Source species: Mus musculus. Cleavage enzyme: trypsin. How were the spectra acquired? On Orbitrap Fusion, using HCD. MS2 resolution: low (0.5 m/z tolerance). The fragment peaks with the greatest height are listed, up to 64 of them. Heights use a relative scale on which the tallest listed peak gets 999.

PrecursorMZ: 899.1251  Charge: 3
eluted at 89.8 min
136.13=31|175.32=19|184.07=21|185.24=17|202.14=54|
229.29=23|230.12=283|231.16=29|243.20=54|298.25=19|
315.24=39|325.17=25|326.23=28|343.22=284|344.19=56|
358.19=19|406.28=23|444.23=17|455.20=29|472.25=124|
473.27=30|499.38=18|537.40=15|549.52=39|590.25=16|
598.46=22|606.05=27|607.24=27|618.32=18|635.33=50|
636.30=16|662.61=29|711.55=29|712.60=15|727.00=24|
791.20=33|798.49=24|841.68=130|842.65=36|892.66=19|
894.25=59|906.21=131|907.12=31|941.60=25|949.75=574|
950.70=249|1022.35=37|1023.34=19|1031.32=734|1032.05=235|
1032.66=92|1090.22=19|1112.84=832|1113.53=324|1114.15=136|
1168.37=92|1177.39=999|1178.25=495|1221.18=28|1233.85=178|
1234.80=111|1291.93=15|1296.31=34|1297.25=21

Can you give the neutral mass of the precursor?
2694.353 Da, where the mass equals 3 times (m/z − 1.00728).

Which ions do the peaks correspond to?
499.38: y4, 598.46: y5 +V, 711.55: y6 +I, 941.60: y8 +TE, 549.52: y9++ +R, 606.05: y10++ +L, 662.61: y11++ +L, 727.00: y12++ +E, 841.68: y14++ +TQ, 906.21: y15++ +E, 949.75: y16++ +S, 1031.32: y17++ +Y, 1112.84: y18++ +Y, 1177.39: y19++ +E, 1233.85: y20++ +I, 230.12: b2 +ND, 343.22: b3 +I, 472.25: b4 +E, 635.33: b5 +Y, 798.49: b6 +Y, 1168.37: y19-H2O++, 325.17: b3-H2O, 326.23: b3-NH3, 455.20: b4-NH3, 202.14: a2, 315.24: a3, 136.13: imm(Y), 473.27: b4 M+1, 636.30: b5 M+1, 712.60: y6 M+1

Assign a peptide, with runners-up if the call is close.
NDIEYYSETQELLRTEIVNPLR
Match confidence: very strong

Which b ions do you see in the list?
b2, b3, b4, b5 and b6.

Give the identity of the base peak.
m/z 1177.39 corresponds to y19++, i.e. the last 19 residues (EYYSETQELLRTEIVNPLR), charge 2+.